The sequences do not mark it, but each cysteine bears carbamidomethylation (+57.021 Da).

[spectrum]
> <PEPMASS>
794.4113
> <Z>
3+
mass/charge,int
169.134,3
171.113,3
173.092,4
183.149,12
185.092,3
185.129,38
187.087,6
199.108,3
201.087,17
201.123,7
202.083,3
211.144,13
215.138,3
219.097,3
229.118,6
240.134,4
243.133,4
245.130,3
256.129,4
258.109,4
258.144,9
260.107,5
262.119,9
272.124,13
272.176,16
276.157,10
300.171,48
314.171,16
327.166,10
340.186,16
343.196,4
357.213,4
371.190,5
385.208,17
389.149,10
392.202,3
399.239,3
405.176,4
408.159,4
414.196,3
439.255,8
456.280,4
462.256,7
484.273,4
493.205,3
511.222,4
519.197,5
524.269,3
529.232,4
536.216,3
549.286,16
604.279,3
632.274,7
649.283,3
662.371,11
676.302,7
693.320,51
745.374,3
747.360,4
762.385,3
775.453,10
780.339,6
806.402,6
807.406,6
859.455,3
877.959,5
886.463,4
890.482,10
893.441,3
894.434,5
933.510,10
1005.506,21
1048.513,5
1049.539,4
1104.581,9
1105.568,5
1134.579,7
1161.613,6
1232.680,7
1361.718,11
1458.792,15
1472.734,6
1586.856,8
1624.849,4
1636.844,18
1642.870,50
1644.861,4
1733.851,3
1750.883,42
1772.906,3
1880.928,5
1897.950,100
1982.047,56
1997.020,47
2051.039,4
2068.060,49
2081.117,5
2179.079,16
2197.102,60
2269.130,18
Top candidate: LAEAVFNFQEKVDDLLSSVEK [99%]
Modifications: none | Calculated monoisotopic mass: 2380.2162 Da | Share of listed intensity explained: 55% | Bonds covered: 17 of 20 | Neutral mass: 2380.212 Da
Peak annotations: {"internal AV": 171.11, "internal AE-CO": 173.09, "b2": 185.13, "internal AE": 201.09, "internal LS": 201.12, "internal DL": 229.12, "internal QE": 258.11, "y2-H2O": 258.14, "internal FN": 262.12, "internal AEA": 272.12, "y2": 276.16, "b3": 314.17, "internal KVD": 343.20, "y3-H2O": 357.21, "internal AEAV": 371.19, "b4": 385.21, "internal FQE": 405.18, "a5": 456.28, "y4": 462.26, "b5": 484.27, "y5": 549.29, "y6": 662.37, "y7": 775.45, "y8": 890.48, "y9": 1005.51, "y10": 1104.58, "y20++": 1134.58, "y11": 1232.68, "y12": 1361.72, "y13-NH3": 1472.73, "y14": 1636.84, "y15-NH3": 1733.85, "y15": 1750.88, "y16-NH3": 1880.93, "y16": 1897.95, "y17": 1997.02, "y18-NH3": 2051.04, "y18": 2068.06, "y19-H2O": 2179.08, "y19": 2197.10}

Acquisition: In terms of species, the sample is from Nematostella vectensis. Digestion protease: trypsin. Measurements were performed with Q Exactive as the instrument. Peaks come from MaxQuant's processed lists, in which most multiply charged fragments are given as 1+.